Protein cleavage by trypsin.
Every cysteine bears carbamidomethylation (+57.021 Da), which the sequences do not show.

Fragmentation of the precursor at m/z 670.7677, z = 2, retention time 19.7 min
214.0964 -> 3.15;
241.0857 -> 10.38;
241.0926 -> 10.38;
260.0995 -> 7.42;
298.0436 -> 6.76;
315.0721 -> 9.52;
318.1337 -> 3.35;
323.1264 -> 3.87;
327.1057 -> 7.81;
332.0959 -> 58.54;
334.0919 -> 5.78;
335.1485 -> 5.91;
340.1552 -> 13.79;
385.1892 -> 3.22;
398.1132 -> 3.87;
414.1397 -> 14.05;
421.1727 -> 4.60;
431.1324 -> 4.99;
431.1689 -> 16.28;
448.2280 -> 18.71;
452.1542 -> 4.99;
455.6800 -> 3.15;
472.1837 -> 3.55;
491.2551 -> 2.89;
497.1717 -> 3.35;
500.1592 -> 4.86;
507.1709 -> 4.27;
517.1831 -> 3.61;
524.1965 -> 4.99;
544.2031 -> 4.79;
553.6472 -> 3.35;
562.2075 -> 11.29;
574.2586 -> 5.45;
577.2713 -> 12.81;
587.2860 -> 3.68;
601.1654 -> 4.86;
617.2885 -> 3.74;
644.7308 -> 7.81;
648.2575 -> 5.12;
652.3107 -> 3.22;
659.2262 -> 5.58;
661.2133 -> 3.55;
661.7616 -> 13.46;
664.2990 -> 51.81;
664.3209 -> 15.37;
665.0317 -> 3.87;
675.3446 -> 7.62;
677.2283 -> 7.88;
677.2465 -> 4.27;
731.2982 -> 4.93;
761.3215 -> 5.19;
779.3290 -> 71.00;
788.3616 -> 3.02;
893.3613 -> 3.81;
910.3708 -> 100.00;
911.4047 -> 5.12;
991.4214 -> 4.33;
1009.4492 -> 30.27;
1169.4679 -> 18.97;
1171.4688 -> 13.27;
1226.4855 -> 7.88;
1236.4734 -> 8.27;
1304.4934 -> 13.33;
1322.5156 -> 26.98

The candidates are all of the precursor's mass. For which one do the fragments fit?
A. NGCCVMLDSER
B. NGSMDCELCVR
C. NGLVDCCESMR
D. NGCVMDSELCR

D fits best.

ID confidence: 0.99
Peak labels: 335.1485 (y_2) | 448.2280 (y_3) | 577.2713 (y_4) | 664.2990 (y_5) | 779.3290 (y_6) | 910.3708 (y_7) | 1009.4492 (y_8) | 1169.4679 (y_9) | 1226.4855 (y_10) | 332.0959 (b_3) | 431.1689 (b_4) | 562.2075 (b_5) | 677.2283 (b_6) | 761.3215 (y_6-H2O) | 991.4214 (y_8-H2O) | 315.0721 (b_3-NH3) | 414.1397 (b_4-NH3) | 544.2031 (b_5-H2O) | 659.2262 (b_6-H2O) | 661.7616 (precursor-H2O++)